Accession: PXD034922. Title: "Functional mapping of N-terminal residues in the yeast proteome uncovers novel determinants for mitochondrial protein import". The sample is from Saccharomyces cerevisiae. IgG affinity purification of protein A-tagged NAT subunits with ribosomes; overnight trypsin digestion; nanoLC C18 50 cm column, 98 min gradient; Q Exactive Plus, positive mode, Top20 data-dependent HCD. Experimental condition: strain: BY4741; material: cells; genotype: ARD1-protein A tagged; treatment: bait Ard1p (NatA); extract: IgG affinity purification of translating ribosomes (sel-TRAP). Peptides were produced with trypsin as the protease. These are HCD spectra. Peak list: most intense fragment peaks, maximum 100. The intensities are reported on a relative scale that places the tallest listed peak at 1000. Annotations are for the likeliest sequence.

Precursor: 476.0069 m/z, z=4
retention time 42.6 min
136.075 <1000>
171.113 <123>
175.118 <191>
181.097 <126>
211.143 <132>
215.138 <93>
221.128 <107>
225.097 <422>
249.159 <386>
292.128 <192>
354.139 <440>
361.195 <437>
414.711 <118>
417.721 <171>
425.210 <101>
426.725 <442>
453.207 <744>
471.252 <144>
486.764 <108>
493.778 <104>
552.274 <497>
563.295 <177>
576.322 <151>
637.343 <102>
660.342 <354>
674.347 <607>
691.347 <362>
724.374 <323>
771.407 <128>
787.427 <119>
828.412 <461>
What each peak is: {"y1 +R": 175.118, "y5": 563.295, "y6 +Q": 691.347, "y7 +H": 828.412, "y7(2+)": 414.711, "y8(2+) +I": 471.252, "y10(2+) +PL": 576.322, "b2 +SH": 225.097, "b3 +E": 354.139, "b4 +V": 453.207, "b5 +V": 552.274, "a4": 425.210, "internal-PL": 211.143}
Leading candidate: SHEVVPTPLIHQISGMR
Est. probability: 0.99
Modifications: none
Chemical formula: C83H137N25O24S
Monoisotopic mass: 1899.9989 Da
Error: -0.2 ppm
Explained intensity: 44%
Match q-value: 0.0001